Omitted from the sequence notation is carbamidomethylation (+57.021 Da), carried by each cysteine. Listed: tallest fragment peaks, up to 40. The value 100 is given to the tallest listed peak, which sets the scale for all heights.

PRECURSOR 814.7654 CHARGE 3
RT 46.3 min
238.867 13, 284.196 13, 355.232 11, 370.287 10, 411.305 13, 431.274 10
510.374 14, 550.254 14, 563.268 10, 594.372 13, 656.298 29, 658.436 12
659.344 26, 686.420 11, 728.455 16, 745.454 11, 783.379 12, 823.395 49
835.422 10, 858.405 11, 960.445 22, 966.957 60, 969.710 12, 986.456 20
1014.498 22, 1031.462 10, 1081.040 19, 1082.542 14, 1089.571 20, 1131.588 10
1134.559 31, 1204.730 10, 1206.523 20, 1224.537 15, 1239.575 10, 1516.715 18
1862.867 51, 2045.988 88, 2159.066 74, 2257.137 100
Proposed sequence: ILGILGSPSQEDLNCIINMKAR - doubtful
Observed mass: 2441.274 Da
Fragment annotation: b3 = 284.196 | y17^2 = 966.957 | y18-H2O^2 = 1014.498 | b21^2 = 1134.559 | y18 = 2045.988 | y19 = 2159.066

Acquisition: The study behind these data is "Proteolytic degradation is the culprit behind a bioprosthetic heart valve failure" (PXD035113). Source species: Homo sapiens. Proteins were cut into peptides with trypsin. Measurements were performed with maXis as the instrument.